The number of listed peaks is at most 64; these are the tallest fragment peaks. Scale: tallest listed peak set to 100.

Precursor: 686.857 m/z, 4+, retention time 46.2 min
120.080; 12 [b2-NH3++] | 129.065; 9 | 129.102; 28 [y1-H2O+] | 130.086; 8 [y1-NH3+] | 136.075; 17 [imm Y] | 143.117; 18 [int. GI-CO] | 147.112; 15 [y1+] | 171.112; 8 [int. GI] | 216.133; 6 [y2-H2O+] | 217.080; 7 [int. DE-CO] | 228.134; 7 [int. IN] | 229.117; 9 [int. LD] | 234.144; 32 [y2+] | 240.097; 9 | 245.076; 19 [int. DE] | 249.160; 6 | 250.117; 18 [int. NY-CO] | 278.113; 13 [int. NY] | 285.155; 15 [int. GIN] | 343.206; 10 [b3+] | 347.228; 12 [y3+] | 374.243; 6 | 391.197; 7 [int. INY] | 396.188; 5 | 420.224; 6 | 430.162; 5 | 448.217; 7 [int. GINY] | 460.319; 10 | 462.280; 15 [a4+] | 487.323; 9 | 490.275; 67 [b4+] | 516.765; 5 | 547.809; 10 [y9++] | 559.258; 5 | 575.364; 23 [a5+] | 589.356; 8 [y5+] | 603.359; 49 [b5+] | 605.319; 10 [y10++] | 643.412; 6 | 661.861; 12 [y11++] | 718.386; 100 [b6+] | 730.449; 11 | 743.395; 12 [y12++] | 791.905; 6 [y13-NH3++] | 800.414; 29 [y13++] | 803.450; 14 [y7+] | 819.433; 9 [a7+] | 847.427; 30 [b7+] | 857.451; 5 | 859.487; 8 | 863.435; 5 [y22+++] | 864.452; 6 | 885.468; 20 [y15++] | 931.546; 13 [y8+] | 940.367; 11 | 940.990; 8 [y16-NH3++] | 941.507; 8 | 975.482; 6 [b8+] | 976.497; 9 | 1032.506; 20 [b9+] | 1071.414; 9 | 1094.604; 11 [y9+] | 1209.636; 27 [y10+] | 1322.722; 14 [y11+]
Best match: RVSFLDEQGINYIDYKDVELLSK
Match confidence: 0.99
PTMs: none
Calculated monoisotopic mass: 2743.4069 Da
Explained intensity: 84%
Cleavages seen: 19 of 22
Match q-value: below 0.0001
Precursor neutral mass: 2743.399 Da
Order taken from the database: V2-S3, D17-V18, E19-L20

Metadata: The protein sample was treated with trypsin for digestion. Spectra were recorded on Orbitrap Exploris 480 using HCD fragmentation.